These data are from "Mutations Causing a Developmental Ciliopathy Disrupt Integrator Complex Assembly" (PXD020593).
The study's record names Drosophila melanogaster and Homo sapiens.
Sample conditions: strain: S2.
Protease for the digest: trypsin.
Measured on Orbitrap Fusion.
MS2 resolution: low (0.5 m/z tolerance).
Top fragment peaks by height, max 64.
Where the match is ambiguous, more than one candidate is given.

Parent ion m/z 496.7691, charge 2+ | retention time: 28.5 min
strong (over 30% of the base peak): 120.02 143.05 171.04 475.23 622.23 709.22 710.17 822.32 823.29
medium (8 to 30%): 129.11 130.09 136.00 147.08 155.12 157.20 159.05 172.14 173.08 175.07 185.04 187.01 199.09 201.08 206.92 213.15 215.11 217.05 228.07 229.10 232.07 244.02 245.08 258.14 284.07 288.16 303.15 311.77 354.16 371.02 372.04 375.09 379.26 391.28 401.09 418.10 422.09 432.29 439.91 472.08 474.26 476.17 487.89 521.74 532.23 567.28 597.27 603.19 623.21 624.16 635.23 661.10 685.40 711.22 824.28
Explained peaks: {"709.22": "y6", "143.05": "a2", "622.23": "y5", "710.17": "y6 isotope", "475.23": "y4", "120.02": "imm F", "822.32": "y7", "171.04": "b2", "175.07": "y1", "401.09": "y3-NH3", "487.89": "precursor-H2O++", "623.21": "y5 isotope", "476.17": "y4 isotope", "284.07": "b3", "159.05": "imm W", "311.77": "y5++", "418.10": "y3", "232.07": "y2"}
Best hit: GLLSFGWGR
Confidence: 0.99
PTMs: none; Theoretical neutral mass: 991.5240 Da; Precursor error: -0.3 ppm; Backbone bonds with an ion: 7 of 8; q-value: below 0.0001; From protein: Kismet, isoform C (kis, B7Z002); Protein positions: 2705-2713; Taxon: Drosophila melanogaster